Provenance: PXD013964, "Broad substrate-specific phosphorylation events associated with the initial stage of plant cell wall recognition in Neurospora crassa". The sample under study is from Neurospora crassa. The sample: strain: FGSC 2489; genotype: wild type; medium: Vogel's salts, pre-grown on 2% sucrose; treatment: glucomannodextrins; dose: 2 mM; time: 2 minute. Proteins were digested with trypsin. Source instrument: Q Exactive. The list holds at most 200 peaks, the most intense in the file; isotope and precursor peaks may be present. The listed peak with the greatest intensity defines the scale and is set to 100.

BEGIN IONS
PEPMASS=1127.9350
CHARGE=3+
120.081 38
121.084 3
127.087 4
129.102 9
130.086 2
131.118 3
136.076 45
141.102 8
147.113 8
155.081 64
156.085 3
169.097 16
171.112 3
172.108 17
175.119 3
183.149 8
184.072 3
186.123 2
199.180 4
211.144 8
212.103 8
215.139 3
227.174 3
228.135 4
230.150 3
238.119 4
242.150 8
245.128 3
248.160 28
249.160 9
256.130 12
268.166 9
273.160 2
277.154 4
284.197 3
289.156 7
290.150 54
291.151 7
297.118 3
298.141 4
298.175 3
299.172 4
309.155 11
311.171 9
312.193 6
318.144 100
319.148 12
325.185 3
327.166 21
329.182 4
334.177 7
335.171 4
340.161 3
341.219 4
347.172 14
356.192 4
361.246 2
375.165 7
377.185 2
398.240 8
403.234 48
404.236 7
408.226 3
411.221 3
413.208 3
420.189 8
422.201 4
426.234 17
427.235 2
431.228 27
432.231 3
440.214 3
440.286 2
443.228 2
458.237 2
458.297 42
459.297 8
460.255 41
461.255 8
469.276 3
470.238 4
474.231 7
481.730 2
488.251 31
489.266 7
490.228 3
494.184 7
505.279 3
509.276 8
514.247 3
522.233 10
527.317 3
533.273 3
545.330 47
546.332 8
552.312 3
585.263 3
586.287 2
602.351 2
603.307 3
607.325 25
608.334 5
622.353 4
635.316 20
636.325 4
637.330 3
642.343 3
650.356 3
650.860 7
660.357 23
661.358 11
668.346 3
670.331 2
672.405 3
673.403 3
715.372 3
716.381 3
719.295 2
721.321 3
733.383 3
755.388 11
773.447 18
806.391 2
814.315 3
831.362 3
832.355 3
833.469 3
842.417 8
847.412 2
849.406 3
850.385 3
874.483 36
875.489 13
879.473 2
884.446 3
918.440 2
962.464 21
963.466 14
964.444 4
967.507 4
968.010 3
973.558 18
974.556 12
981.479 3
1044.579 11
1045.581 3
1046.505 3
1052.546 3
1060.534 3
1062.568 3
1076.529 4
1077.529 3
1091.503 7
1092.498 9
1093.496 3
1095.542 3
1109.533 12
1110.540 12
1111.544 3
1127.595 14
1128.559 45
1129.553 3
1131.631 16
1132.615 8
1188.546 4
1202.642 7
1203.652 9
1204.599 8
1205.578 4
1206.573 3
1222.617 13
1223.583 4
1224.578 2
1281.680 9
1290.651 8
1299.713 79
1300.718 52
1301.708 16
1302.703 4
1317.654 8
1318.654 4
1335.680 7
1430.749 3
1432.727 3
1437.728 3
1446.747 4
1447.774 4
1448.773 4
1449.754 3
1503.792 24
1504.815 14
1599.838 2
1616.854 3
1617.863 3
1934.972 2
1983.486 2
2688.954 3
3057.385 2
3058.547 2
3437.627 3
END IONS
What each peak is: 147.113: y1+, 248.160: y2+, 361.246: y3+, 458.297: y4+, 545.330: y5+, 660.357: y6+, 773.447: y7+, 874.483: y8+, 973.558: y9+, 1044.579: y10+, 1131.631: y11+, 1202.642: y12+, 1299.713: y13+, 650.356: y13++, 1503.792: y15+, 967.507: y19++, 242.150: b2+, 299.172: b3+, 356.192: b4+, 469.276: b5+, 733.383: b7+, 962.464: b9+, 1109.533: b10+, 1222.617: b11+, 1335.680: b12+, 129.102: y1-H2O+, 130.086: y1-NH3+, 230.150: y2-H2O+, 440.286: y4-H2O+, 527.317: y5-H2O+, 642.343: y6-H2O+, 1281.680: y13-H2O+, 1599.838: y16-NH3+, 1504.815: y28-H2O++, 552.312: b6-H2O+, 715.372: b7-H2O+, 1091.503: b10-H2O+, 1092.498: b10-NH3+, 1204.599: b11-H2O+, 1205.578: b11-NH3+, 1430.749: b13-H2O+, 127.087: int. PG-CO, 141.102: int. PA-CO, 155.081: int. PG, 169.097: int. PA, 171.112: int. GL, 183.149: int. LP-CO, 199.180: int. LL-CO, 211.144: int. LP, 215.139: int. LT, 227.174: int. LL, 228.135: int. GGL, 238.119: int. PAS-H2O, 245.128: int. FP, 249.160: int. YI-CO, 256.130: int. PAS, 268.166: int. LPG, 277.154: int. YI, 298.175: int. SPI, 312.193: int. PIT, 318.144: int. PGY, 327.166: int. PASA, 329.182: int. GGLT, 334.177: int. GYI, 426.234: int. PASAV, 431.228: int. LPGY, 488.251: int. PGYIG, 490.228: int. NDFL, 635.316: int. PGYIGF, 120.081: immonium F, 136.076: immonium Y, 121.084: immonium F isotope, 156.085: int. PG isotope, 319.148: int. PGY isotope, 427.235: int. PASAV isotope, 432.231: int. LPGY isotope, 459.297: y4+ isotope, 546.332: y5+ isotope, 636.325: int. PGYIGF isotope, 637.330: int. PGYIGF 2nd isotope, 661.358: y6+ isotope, 875.489: y8+ isotope, 963.466: b9+ isotope, 968.010: y19++ isotope, 974.556: y9+ isotope, 1045.581: y10+ isotope, 1093.496: b10-NH3+ isotope, 1110.540: b10+ isotope, 1111.544: b10+ 2nd isotope, 1203.652: y12+ isotope, 1206.573: b11-NH3+ isotope, 1300.718: y13+ isotope
Candidates:
1. LQGGLTYNDFLLLPGYIGFPASAVTLDSPITK: confident, 99%
Modifications: none
Theoretical neutral mass: 3380.7908 Da
Matched intensity: 64%
Backbone bonds with an ion: 24 of 31
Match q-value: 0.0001
Precursor neutral mass: 3380.783 Da